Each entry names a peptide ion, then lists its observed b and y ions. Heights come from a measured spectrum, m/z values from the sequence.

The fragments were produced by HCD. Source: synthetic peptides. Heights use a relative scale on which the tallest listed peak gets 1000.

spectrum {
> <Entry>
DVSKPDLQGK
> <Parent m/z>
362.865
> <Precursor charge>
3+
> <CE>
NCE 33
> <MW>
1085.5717
#m/e  Rel. Int.  assignment
147.113  130  y1
204.134  180  y2
215.103  60  b2
329.182  150  y6 2+
332.193  140  y3
393.229  30  y7 2+
436.745  30  y8 2+
445.277  240  y4
560.304  150  y5
657.357  1000  y6
}

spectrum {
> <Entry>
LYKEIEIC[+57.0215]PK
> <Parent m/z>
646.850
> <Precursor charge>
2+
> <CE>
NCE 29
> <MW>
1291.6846
#m/e  Rel. Int.  assignment
147.113  100  y1
244.166  300  y2
277.155  90  b2
404.196  240  y3
405.250  50  b3
508.776  1000  y8 2+
517.280  150  y4
534.292  230  b4
590.308  330  y9 2+
646.323  970  y5
759.407  450  y6
776.419  50  b6
888.450  730  y7
1016.544  430  y8
1049.534  50  b8
1179.608  50  y9
}

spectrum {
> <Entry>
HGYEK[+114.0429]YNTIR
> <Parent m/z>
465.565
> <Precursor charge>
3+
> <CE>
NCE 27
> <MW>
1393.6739
#m/e  Rel. Int.  assignment
175.119  120  y1
195.088  110  b2
288.203  140  y2
333.682  40  y5 2+
358.151  100  b3
365.169  140  b5 2+
389.251  510  y3
446.701  90  b6 2+
454.751  50  y6 2+
487.194  230  b4
503.294  1000  y4
503.723  40  b7 2+
554.246  10  b8 2+
600.804  30  y8 2+
629.315  30  y9 2+
666.357  630  y5
729.331  130  b5
892.395  40  b6
908.495  20  y6
}

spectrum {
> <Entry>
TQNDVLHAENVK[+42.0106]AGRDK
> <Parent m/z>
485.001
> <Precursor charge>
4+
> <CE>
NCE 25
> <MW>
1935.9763
#m/e  Rel. Int.  assignment
147.113  20  y1
230.114  200  b2
273.653  20  y5 2+
358.706  30  y6 2+
404.701  20  b7 2+
408.240  20  y7 2+
422.890  70  y11 3+
459.183  10  b4
460.585  50  y12 3+
475.262  40  y4
493.607  80  y13 3+
529.783  20  y9 2+
531.950  120  y14 3+
546.299  170  y5
561.762  40  b10 2+
565.302  110  y10 2+
569.964  1000  y15 3+
611.297  40  b11 2+
612.650  100  y16 3+
633.831  130  y11 2+
690.373  100  y12 2+
716.405  40  y6
739.907  40  y13 2+
797.421  20  y14 2+
}

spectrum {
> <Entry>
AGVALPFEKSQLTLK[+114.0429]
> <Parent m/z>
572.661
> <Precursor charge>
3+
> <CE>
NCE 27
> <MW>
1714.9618
#m/e  Rel. Int.  assignment
129.066  20  b2
228.134  200  b3
261.156  290  y1
299.171  210  b4
374.240  140  y2
412.255  130  b5
475.287  90  y3
588.372  30  y4
604.338  10  y9 2+
652.864  1000  y10 2+
709.406  190  y11 2+
716.430  30  y5
744.925  150  y12 2+
794.459  20  y13 2+
803.462  30  y6
822.970  30  y14 2+
1060.600  40  y8
1207.668  30  y9
1304.721  40  y10
}

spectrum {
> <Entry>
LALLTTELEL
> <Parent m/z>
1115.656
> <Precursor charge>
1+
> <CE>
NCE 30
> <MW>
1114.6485
#m/e  Rel. Int.  assignment
132.102  20  y1
185.128  360  b2
261.145  30  y2
298.213  1000  b3
374.229  50  y3
411.297  210  b4
512.344  160  b5
613.392  110  b6
742.435  290  b7
855.519  60  b8
}

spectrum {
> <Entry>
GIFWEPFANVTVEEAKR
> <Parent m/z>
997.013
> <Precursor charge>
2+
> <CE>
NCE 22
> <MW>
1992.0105
#m/e  Rel. Int.  assignment
633.303  500  b5
680.865  333  y12 2+
838.426  167  y14 2+
911.960  167  y15 2+
1360.722  1000  y12
}